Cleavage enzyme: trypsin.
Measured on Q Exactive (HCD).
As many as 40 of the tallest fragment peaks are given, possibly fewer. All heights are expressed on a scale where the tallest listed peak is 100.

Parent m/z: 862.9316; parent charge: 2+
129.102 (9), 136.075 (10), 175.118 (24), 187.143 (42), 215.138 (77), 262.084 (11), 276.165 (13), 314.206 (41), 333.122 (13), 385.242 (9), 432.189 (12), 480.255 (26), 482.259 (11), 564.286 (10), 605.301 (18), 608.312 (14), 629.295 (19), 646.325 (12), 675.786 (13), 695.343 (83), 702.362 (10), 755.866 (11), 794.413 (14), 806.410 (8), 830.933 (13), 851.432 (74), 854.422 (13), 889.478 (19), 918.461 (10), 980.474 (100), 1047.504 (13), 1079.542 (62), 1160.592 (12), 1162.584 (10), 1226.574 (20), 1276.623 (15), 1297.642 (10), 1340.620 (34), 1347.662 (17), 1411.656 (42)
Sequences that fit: {"TLVANM(ox)VEGVSQGFTR": "firm"}
Modifications: oxidation on M6 | Chemical formula: C73H121N21O25S | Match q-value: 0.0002
Matched peaks:
129.102 9 ?
136.075 10 ?
175.118 24 y1
187.143 42 a2
215.138 77 b2
262.084 11 internal NM(ox)
276.165 13 y2
314.206 41 b3
333.122 13 internal ANM(ox)
385.242 9 b4
432.189 12 internal VANM(ox)
480.255 26 y4
482.259 11 b5-NH3
564.286 10 ?
605.301 18 ?
608.312 14 y5
629.295 19 b6-NH3
646.325 12 b6
675.786 13 ?
695.343 83 y6
702.362 10 ?
755.866 11 y14++
794.413 14 y7
806.410 8 ?
830.933 13 prec-CH4SO++
851.432 74 y8
854.422 13 prec-NH3++
889.478 19 ?
918.461 10 ?
980.474 100 y9
1047.504 13 ?
1079.542 62 y10
1160.592 12 ?
1162.584 10 y11-CH4SO
1226.574 20 y11
1276.623 15 y12-CH4SO
1297.642 10 ?
1340.620 34 y12
1347.662 17 y13-CH4SO
1411.656 42 y13